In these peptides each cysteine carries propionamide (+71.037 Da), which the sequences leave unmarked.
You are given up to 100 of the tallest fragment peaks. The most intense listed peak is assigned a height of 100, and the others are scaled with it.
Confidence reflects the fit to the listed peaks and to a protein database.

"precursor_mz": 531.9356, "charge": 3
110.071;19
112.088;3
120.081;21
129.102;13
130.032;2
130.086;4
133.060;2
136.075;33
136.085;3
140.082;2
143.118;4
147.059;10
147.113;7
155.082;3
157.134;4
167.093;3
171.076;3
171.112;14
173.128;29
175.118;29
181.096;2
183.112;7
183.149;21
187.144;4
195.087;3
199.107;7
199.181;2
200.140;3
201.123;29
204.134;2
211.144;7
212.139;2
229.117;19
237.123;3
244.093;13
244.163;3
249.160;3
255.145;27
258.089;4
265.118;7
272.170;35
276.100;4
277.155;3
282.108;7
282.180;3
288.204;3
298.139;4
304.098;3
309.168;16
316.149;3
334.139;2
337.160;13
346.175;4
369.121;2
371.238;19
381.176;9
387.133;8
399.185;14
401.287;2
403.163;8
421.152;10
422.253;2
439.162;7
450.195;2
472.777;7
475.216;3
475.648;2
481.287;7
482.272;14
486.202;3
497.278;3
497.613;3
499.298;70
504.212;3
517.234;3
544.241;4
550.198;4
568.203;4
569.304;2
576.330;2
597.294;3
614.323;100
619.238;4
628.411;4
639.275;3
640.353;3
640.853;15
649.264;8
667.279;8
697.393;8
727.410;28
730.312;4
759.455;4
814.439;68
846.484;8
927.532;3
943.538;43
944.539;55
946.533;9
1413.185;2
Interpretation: VECTYISIDQVPR (0.99)
Modified residues: only the fixed ones | Precursor error: -1.2 ppm | Backbone bonds with an ion: 11 of 12 | Taxon: Homo sapiens | Residues whose order the peaks leave open: V1-E2
Fragment assignments: 112.088: R-NH3 immonium, 136.075: Y immonium, 175.118: y1, 201.123: a2, 229.117: b2, 237.123: internal TY-CO, 244.093: internal DQ, 249.160: internal YI-CO, 255.145: y2-NH3, 258.089: internal CT-H2O, 265.118: internal TY, 272.170: y2, 276.100: internal CT, 277.155: internal YI, 298.139: internal SID-H2O, 304.098: internal EC, 316.149: internal SID, 371.238: y3, 403.163: b3, 421.152: internal CTY-H2O, 439.162: internal CTY, 481.287: y4-H2O, 482.272: y4-NH3, 486.202: b4-H2O, 499.298: y4, 504.212: b4, 568.203: internal ECTY, 597.294: y5-NH3, 614.323: y5, 639.275: a5, 649.264: b5-H2O, 667.279: b5, 727.410: y6, 814.439: y7, 927.532: y8
Probably mixed in: TPIAAGHPSMNLLLR (3+, m/z 530.97): 199.107: b2, 288.204: y2, 401.287: y3, 628.411: y5, 759.455: y6, 846.484: y7, 943.538: y8

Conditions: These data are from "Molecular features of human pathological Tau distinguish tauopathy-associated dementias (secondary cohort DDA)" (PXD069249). Origin (species): Homo sapiens. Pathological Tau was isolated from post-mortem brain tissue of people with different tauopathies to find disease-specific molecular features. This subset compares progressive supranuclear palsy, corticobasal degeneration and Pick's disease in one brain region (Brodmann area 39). Sample conditions: material: brain tissue, Brodmann area 39; extract: sarkosyl-insoluble fraction; clinical group: progressive supranuclear palsy. The proteins underwent trypsin digestion. The measurements used Q Exactive HF as the mass spectrometer and HCD for fragmentation.